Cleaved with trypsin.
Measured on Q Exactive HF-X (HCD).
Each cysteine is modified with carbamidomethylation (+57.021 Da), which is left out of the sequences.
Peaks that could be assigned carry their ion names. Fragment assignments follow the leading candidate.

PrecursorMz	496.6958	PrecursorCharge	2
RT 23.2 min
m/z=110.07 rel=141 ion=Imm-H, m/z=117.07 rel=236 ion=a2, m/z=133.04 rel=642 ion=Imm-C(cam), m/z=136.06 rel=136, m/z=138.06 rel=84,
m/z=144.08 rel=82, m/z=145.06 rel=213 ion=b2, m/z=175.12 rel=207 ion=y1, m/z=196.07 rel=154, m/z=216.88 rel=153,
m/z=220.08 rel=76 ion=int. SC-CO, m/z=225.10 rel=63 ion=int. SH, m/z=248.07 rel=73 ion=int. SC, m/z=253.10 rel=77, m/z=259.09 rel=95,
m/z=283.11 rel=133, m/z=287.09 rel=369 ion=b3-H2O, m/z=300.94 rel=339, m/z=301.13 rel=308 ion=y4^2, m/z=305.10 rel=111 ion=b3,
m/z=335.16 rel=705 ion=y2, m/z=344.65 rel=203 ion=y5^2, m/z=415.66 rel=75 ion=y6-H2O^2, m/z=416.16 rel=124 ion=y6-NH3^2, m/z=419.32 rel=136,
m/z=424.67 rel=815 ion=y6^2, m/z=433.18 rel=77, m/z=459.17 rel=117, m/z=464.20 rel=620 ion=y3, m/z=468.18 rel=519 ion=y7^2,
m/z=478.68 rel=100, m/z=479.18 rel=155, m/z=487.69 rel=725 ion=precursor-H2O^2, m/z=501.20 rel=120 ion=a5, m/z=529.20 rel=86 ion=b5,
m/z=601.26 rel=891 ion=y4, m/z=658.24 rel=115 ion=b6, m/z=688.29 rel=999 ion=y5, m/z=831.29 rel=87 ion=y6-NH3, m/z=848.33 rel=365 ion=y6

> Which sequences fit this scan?
  GSCSHECR (99%)

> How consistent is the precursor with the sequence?
The expected m/z is 496.6873, making the error +17.2 ppm.

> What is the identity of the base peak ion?
The peak at m/z 688.29 is y5: the last 5 residues (SHECR), charge 1+.

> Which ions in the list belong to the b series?
b2, b3, b5 and b6.

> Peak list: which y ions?
y1, y2, y3, y4, y5, y6 and y7.